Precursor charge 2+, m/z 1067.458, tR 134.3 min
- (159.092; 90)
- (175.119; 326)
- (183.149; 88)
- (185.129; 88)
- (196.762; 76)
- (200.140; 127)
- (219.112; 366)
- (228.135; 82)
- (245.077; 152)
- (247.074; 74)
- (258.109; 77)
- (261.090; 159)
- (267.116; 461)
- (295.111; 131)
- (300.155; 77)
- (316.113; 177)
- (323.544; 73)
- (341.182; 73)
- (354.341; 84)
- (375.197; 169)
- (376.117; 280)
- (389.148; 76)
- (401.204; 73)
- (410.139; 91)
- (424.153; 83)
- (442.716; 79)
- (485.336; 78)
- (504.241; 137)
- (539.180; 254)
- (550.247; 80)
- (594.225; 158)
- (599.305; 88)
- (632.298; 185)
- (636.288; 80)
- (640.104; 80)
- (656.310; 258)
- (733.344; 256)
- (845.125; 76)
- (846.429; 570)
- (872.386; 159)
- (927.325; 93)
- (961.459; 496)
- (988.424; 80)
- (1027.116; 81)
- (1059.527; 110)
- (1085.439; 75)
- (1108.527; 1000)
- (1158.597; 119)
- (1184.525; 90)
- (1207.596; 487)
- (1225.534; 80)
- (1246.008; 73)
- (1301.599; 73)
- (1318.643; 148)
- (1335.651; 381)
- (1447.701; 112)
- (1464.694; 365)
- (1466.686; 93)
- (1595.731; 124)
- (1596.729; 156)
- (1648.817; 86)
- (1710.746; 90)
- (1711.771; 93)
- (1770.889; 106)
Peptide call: YMEDMEQVFDLTQEAER (99%)
PTMs: none; Calculated mass: 2132.9031 Da; Matched intensity: 63%; Backbone bonds with an ion: 14 of 16; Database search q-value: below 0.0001; From protein: F-BAR domain-containing protein (pacsin3, A0A8C4HG94); Residues: 220-236; Organism: Dicentrarchus labrax; Measured neutral mass: 2132.901 Da
Fragment annotation: y1 at 175.119; internal QV-CO at 200.140; internal QV at 228.135; internal ED at 245.077; internal DM at 247.074; internal EQ at 258.109; internal ME at 261.090; a2 at 267.116; b2 at 295.111; y3 at 375.197; internal MED at 376.117; internal MEQ at 389.148; b3 at 424.153; y4 at 504.241; b4 at 539.180; y5 at 632.298; y6 at 733.344; y7 at 846.429; b7 at 927.325; y8 at 961.459; y9 at 1108.527; y10 at 1207.596; y11 at 1335.651; y12 at 1464.694; y13 at 1595.731; y13 M+1 at 1596.729; y14 at 1710.746

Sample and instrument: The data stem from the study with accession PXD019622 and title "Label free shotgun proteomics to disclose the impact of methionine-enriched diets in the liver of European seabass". Taxonomy: Dicentrarchus labrax. Recorded for this sample: material: liver; time: 85 days of feeding. Peptides were produced with trypsin as the protease. For these measurements the instrument was Q Exactive.